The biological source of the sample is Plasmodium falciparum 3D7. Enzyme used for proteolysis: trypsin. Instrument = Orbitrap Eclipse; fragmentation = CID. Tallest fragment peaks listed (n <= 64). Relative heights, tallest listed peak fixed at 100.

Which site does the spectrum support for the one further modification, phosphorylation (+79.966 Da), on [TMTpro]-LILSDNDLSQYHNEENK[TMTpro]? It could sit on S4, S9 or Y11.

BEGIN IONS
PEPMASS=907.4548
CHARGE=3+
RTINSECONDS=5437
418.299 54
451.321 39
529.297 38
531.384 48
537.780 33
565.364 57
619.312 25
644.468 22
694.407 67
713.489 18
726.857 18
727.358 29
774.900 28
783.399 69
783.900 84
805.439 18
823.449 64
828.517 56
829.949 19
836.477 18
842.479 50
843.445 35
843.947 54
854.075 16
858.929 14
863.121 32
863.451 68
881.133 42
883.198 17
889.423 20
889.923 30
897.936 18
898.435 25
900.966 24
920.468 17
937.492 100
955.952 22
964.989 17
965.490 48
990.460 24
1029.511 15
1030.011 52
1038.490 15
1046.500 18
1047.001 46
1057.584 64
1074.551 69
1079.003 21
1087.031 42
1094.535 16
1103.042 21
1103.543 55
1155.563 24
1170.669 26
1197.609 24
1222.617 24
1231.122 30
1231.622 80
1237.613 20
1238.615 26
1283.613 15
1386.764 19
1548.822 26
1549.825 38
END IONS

The modification is placed on S4, which gives [TMTpro]-LILS[Phospho]DNDLSQYHNEENK[TMTpro]. The ions y10++ at 783.399, y12++ at 897.936 and b7 at 1155.563 fit S4 and not S9. A modification at S4 accounts for y7++ at 619.312, y10++ at 783.399 and b7 at 1155.563, whereas one at Y11 does not.

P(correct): 99%
Fragment annotation:
mz,ion
418.299,b1
451.321,y1
531.384,b2
537.780,y6++
565.364,y2
619.312,y7++
644.468,b3
694.407,y3
713.489,b4-H3PO4
726.857,y9++
727.358,y9++ iso1
783.399,y10++
783.900,y10++ iso1
805.439,y4-H2O
823.449,y4
828.517,b5-H3PO4
843.445,b12-H3PO4++
843.947,b12-H3PO4++ iso1
889.423,y12-NH3++
889.923,y12-NH3++ iso1
897.936,y12++
898.435,y12++ iso1
920.468,y5-NH3
937.492,y5
964.989,b14-H3PO4++
1029.511,b15-H3PO4++
1046.500,y15-H3PO4++
1057.584,b7-H3PO4
1074.551,y6
1103.042,y16-H3PO4++
1155.563,b7
1170.669,b8-H3PO4
1237.613,y7
1238.615,y7 iso1
1548.822,b11-H3PO4
1549.825,b11-H3PO4 iso1